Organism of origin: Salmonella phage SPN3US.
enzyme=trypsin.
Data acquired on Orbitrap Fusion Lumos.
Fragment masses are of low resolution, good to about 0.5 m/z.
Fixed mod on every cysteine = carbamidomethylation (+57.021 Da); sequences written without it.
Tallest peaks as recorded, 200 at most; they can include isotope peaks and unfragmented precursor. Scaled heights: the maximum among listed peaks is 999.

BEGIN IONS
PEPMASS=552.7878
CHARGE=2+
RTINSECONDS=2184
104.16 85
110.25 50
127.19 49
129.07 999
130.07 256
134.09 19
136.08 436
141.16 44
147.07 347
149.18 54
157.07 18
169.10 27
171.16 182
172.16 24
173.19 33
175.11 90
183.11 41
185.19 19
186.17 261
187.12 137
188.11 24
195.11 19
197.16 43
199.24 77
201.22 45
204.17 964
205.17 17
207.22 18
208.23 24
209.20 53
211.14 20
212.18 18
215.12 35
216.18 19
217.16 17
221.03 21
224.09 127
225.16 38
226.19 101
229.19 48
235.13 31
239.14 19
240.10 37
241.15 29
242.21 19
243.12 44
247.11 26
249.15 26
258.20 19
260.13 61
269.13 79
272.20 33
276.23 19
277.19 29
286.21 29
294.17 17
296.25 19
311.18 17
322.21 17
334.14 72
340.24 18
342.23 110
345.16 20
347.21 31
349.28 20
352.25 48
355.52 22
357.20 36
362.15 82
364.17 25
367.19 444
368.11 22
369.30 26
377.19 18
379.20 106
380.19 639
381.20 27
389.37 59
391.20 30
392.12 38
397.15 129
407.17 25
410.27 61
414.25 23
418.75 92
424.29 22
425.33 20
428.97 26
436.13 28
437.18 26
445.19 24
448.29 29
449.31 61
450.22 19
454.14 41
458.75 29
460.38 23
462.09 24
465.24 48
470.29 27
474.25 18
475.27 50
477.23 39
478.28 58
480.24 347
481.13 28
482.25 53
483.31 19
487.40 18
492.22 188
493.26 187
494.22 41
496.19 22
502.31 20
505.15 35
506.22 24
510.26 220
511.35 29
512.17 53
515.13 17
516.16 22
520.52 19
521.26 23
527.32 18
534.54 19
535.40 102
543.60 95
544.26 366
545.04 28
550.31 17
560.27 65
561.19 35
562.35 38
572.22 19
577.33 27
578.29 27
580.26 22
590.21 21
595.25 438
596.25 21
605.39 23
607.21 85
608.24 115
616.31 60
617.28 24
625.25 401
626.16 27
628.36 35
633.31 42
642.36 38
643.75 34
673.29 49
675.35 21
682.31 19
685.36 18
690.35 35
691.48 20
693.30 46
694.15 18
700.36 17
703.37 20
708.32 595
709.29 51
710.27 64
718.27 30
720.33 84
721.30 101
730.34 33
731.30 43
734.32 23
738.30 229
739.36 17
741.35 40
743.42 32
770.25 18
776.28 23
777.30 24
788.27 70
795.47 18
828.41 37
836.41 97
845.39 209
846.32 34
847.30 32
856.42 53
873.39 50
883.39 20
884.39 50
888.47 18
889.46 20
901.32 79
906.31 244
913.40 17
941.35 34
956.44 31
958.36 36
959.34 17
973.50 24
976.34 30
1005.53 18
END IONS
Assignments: 129.07 y1-18, 136.08 imm. Y, 147.07 y1, 186.17 y2-18, 204.17 y2, 269.13 b3, 367.19 y3, 368.11 y3 isotope, 379.20 b4-18, 380.19 b4-17, 381.20 b4-17 isotope, 397.15 b4, 418.75 y7^2, 480.24 y4, 481.13 y4 isotope, 492.22 b5-18, 510.26 b5, 511.35 b5 isotope, 543.60 prec-18^2, 578.29 y5-17, 595.25 y5, 596.25 y5 isotope, 607.21 b6-18, 608.24 b6-17, 625.25 b6, 626.16 b6 isotope, 690.35 y6-18, 691.48 y6-18 isotope, 708.32 y6, 709.29 y6 isotope, 720.33 b7-18, 721.30 b7-17, 738.30 b7, 739.36 b7 isotope, 836.41 y7, 884.39 b8-17, 901.32 b8, 958.36 b9, 959.34 b9 isotope
Match: D[Dehydrated]GNKLDLYGK, 80%
Measured neutral mass: 1103.561 Da